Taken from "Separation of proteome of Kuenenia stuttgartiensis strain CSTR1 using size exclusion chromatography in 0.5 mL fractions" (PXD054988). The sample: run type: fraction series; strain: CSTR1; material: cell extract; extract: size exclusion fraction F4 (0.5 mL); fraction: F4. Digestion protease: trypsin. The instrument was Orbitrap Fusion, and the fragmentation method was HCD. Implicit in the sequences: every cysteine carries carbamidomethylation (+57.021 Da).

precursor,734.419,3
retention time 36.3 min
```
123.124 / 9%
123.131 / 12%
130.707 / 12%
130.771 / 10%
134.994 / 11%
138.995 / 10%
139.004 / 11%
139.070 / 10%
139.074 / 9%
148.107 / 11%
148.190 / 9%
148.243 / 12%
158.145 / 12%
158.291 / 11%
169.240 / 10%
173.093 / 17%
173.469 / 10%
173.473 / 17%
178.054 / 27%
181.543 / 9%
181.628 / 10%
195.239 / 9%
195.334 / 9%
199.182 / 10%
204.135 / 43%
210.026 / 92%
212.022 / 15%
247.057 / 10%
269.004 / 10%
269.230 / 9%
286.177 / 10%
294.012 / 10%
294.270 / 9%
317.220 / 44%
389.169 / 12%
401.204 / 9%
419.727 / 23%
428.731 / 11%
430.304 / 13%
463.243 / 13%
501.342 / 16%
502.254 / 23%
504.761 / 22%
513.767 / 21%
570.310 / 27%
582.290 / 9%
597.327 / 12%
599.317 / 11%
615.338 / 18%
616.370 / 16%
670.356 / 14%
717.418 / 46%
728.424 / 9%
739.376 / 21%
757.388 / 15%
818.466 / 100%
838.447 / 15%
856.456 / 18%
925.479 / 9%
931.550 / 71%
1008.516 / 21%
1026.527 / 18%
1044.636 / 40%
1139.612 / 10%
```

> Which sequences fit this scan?
1. TALQNAASVSTLLLTTDAIIGK (0.99)

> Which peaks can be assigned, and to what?
b2 at 173.093; y2 at 204.135; b3 at 286.177; y3 at 317.220; int(TTDA) at 389.169; int(TDAI) at 401.204; y4 at 430.304; y5 at 501.342; b6-NH3 at 582.290; b6 at 599.317; y6 at 616.370; b7 at 670.356; y7 at 717.418; p-H2O 3+ at 728.424; b8-H2O at 739.376; b8 at 757.388; y8 at 818.466; b9-H2O at 838.447; b9 at 856.456; b10-H2O at 925.479; y9 at 931.550; b11-H2O at 1026.527; y10 at 1044.636; b12-H2O at 1139.612

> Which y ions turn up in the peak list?
y2, y3, y4, y5, y6, y7, y8, y9 and y10.

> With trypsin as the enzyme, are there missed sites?
No.

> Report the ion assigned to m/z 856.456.
Identity of m/z 856.456: b9 - the first 9 residues (TALQNAASV), charge 1+.

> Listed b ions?
b2, b3, b6, b7, b8 and b9.